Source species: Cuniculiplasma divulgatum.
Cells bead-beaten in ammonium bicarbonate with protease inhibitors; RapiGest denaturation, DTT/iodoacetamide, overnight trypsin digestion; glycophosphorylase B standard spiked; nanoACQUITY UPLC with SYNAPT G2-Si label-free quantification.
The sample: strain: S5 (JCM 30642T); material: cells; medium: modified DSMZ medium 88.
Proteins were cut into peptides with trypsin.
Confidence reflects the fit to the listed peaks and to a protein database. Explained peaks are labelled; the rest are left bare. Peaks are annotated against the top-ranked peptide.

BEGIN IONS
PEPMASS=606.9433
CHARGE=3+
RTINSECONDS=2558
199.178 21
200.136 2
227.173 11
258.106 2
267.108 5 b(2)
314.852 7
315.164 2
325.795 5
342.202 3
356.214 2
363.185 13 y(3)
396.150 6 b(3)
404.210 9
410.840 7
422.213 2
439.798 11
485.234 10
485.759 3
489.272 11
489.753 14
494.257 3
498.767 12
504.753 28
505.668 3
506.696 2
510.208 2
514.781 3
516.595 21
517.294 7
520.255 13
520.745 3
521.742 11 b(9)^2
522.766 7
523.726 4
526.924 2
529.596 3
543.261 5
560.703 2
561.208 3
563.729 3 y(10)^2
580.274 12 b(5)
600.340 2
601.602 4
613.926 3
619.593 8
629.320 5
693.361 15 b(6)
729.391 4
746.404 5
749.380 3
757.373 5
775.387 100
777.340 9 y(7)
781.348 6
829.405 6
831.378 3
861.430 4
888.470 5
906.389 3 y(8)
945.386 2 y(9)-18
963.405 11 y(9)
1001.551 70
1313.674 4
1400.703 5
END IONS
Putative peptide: EHEIALYGEGNENTDK (prob. 99%)
Chemical formula: C76H115N21O31
Precursor error: +0.7 ppm
Share of listed intensity explained: 16%
Source protein: Aminopeptidase specific for acidic amino acids (CPM_0400, A0A1N5T150)
Location: 180-195
Order not fixed by the main ion series: E1-H2, I4-A5, G10-N13, T14-K16